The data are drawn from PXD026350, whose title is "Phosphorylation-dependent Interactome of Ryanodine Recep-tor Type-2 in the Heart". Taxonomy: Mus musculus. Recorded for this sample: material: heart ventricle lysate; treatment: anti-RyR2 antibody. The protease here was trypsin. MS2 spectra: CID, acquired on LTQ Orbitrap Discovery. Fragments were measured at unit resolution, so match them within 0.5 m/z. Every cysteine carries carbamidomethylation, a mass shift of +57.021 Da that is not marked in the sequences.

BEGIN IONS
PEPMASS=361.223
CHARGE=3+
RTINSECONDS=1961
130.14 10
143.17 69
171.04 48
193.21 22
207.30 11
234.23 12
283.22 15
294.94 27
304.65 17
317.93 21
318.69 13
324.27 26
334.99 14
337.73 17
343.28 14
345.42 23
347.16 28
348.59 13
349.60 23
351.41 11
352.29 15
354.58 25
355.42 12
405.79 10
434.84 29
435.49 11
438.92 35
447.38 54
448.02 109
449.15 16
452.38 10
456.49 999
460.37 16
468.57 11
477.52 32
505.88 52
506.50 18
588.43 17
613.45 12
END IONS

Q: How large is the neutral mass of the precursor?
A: First m/z − 1.00728, then × 3: 1080.647 Da.

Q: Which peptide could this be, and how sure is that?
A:
1) AVWHKLLSK [0.99]

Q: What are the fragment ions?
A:
| m/z | ion |
|---|---|
| 143.17 | a2+ |
| 171.04 | b2+ |
| 294.94 | y5++ |
| 347.16 | y3+ |
| 447.38 | y7-H2O++ |
| 448.02 | y7-NH3++ |
| 456.49 | y7++ |
| 505.88 | y8++ |

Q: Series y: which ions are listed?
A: y3, y5, y7 and y8.

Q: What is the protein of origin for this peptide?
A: Ryanodine receptor 1 (Ryr1, E9PZQ0), residues 3619 to 3627; it is shared, with other genes numbering 2.

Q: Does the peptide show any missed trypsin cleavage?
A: Count: 1. Location: after K5.

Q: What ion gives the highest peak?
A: m/z: 456.49 | Ion: y7++ | Description: the last 7 residues (WHKLLSK), charge 2+